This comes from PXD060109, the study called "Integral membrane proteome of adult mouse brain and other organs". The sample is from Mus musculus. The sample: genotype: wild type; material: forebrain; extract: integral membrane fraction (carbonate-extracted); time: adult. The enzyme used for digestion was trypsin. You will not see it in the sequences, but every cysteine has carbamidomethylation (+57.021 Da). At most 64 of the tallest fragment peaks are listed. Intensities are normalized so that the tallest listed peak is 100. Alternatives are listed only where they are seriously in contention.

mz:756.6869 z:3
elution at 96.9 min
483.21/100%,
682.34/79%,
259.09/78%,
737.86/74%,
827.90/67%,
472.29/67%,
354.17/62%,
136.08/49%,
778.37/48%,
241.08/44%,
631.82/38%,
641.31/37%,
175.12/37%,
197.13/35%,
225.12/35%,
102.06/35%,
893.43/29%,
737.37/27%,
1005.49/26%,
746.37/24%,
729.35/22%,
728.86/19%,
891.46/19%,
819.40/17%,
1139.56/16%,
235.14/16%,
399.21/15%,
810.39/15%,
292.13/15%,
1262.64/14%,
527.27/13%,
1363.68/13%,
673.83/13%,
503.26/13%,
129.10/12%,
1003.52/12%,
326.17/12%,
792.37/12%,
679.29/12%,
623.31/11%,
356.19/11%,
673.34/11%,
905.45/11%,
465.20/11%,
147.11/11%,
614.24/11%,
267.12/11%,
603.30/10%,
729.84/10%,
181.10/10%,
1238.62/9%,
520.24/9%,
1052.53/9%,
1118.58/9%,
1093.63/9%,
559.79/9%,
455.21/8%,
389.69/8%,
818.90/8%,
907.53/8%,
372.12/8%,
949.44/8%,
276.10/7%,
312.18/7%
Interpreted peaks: 102.06 -> immonium E; 136.08 -> immonium Y; 175.12 -> y1; 197.13 -> a2; 225.12 -> b2; 241.08 -> int(EE-H2O); 259.09 -> int(EE); 292.13 -> int(YQ); 312.18 -> y2; 326.17 -> a3; 354.17 -> b3; 389.69 -> y6++; 399.21 -> y3; 455.21 -> a4; 465.20 -> b4-H2O; 483.21 -> b4; 503.26 -> y8++; 527.27 -> y4; 559.79 -> y9++; 603.30 -> y10++; 614.24 -> b5; 623.31 -> y5-H2O; 631.82 -> y11++; 641.31 -> y5; 673.34 -> y12-H2O++; 673.83 -> y12-NH3++; 682.34 -> y12++; 737.37 -> y13-H2O++; 737.86 -> y13-NH3++; 746.37 -> y13++; 778.37 -> y6; 818.90 -> y14-H2O++; 819.40 -> y14-NH3++; 827.90 -> y14++; 891.46 -> y7; 893.43 -> y15++; 949.44 -> y16-NH3++; 1005.49 -> y8; 1118.58 -> y9; 1262.64 -> y11; 1363.68 -> y12
Ranking:
1) [Gln->pyro-Glu]-QLEEMYQTGSLNLHNQSHR (confidence 0.99)
Chemical formula: C95H146N30O33S
Explained intensity: 78%
Cleavages seen: 17 of 18
Order taken from the database: Q1-L2